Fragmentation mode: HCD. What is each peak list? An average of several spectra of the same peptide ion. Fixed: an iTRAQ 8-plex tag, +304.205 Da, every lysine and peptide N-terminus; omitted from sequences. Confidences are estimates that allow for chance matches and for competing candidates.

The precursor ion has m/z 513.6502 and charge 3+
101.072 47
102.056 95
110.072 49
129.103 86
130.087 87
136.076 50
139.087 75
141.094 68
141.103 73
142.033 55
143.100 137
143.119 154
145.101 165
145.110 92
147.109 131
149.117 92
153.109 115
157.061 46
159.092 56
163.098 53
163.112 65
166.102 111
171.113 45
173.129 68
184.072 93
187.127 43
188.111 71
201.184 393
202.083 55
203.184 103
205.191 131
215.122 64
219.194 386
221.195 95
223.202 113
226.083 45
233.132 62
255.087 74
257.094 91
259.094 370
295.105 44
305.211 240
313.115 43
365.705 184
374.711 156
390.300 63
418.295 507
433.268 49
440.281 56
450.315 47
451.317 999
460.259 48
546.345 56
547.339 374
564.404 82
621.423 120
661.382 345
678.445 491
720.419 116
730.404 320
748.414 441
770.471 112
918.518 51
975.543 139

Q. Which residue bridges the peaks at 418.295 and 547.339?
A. The residue matching the gap of 129.044 is glutamate (E), residue mass 129.043.

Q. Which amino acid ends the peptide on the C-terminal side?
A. Lysine (K)

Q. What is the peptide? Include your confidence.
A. LENSLGGIK [very high]

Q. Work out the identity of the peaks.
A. 451.317 y1, 564.404 y2, 621.423 y3, 678.445 y4, 418.295 b1, 547.339 b2, 661.382 b3, 748.414 b4, 918.518 b6, 975.543 b7, 730.404 b4-H2O, 390.300 a1, 720.419 a4, 143.119 internal-LG-CO, 171.113 internal-LG, 184.072 internal-NS-H2O, 202.083 internal-NS, 102.056 imm. E, 305.211 intact tag